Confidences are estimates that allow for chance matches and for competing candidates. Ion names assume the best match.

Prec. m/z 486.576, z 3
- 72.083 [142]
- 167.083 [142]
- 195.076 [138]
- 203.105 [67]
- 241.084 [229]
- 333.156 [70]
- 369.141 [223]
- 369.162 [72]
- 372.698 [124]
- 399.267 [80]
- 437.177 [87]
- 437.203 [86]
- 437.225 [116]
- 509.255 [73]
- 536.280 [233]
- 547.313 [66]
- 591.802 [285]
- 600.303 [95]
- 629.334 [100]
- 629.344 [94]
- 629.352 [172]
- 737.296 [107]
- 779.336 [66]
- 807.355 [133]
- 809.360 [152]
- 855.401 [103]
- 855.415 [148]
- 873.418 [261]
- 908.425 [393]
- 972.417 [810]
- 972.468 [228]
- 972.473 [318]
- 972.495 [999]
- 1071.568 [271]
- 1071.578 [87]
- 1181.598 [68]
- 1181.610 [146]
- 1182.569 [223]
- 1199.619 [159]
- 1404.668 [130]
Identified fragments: 629.35 -> y5, 372.70 -> y6++, 873.42 -> y7, 972.50 -> y8, 1071.57 -> y9, 536.28 -> y9++, 1199.62 -> y10, 600.30 -> y10++, 855.42 -> y7-H2O, 1181.61 -> y10-H2O, 1182.57 -> y10-NH3, 591.80 -> y10-NH3++, 241.08 -> b2-H2O, 369.14 -> b3-H2O, 72.08 -> imm. V
Ranking: {"EEQVVEDHRAVF": "confident"}
Molecular formula: C63H96N18O22
Bond coverage: 6 of 11
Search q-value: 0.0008
Protein: Kinesin-like protein KIF2A (KIF2A, O00139)
Residues: 621-632
Measured neutral mass: 1456.706 Da
Order not fixed by the main ion series: H8-F12

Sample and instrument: Species of origin: Homo sapiens. Recorded for this sample: strain: LCL 721.220; material: B-lymphoblast cell line; genotype: HLA-B*44:05 with tapasin; extract: MHC class I immunoaffinity purified peptides, acid eluted; fraction: 4. Protease digestion: not performed. The mass spectrometer used for acquisition was TripleTOF 5600.